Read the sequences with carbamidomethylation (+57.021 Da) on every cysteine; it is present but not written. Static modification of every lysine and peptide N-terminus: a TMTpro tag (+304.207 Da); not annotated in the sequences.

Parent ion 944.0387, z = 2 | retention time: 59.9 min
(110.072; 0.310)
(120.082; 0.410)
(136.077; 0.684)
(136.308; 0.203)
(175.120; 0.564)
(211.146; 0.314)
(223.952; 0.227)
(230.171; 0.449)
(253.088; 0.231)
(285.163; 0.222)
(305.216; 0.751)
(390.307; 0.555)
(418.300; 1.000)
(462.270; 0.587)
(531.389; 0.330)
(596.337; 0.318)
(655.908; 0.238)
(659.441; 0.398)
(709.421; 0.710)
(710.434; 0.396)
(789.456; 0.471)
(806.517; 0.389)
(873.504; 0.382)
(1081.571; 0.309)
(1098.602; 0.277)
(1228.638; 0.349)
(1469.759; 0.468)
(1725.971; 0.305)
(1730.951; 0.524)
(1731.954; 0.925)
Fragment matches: 175.12 [y1 +R], 462.27 [y4 +SSL], 789.46 [y7 +VVE], 1081.57 [y9 +YE], 1228.64 [y10 +F], 1469.76 [y12 +IQ], 418.30 [b1 +L], 531.39 [b2 +I], 659.44 [b3 +Q], 806.52 [b4 +F], 1098.60 [b6 +YE], 390.31 [a1], 120.08 [imm(F)], 136.08 [imm(Y)], 305.22 [intact tag]
Sequence: LIQFYEVVESSLR
Estimated confidence: 99%
Alternative assignments: none close
Elemental formula: C81[13C]7H140N18[15N]2O25
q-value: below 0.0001
Observed mass: 1886.063 Da

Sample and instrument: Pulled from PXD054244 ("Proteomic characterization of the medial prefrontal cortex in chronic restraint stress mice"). Sample: Mus musculus. The sample: material: medial prefrontal cortex. Proteolysis: trypsin. Measured on Orbitrap Fusion Lumos.